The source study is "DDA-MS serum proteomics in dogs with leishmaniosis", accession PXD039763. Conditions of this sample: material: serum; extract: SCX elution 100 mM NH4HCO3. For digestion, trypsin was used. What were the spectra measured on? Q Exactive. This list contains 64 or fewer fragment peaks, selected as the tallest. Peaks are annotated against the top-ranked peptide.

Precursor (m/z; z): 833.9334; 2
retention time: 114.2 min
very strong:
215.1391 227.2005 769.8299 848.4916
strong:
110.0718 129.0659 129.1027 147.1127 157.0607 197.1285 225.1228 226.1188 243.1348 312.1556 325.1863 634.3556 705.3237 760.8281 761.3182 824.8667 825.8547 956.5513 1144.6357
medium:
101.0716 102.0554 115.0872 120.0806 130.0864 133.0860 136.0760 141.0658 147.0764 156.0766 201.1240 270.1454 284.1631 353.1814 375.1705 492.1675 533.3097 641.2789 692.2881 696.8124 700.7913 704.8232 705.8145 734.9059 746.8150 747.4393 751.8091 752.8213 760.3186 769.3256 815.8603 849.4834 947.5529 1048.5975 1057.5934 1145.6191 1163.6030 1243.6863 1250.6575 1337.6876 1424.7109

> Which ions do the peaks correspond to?
147.11  y(1) +K
533.31  y(4) +C(+57.02)LI
634.36  y(5) +T
747.44  y(6) +L
848.49  y(7) +T
947.55  y(8) +V
1048.60  y(9) +T
1250.66  y(11) +SD
1337.69  y(12) +S
1424.71  y(13) +S
243.13  b(2) +EL
129.10  y(1)-H2O
130.09  y(1)-NH3
1145.62  y(10)-H2O
225.12  b(2)-H2O
312.16  b(3)-H2O
102.06  a(1)
215.14  a(2)
375.17  int LTC(+57.02)

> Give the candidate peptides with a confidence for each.
ELSSSDTVTLTC(+57.02)LIK 0.99

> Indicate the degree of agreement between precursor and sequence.
The deviation from the calculated m/z of 833.9320 is +1.6 ppm.

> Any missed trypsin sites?
Zero.

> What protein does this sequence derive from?
Ig-like domain-containing protein (A0A8C0M3A1), residues 440 to 454 (shared; other genes: 3).

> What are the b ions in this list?
b2.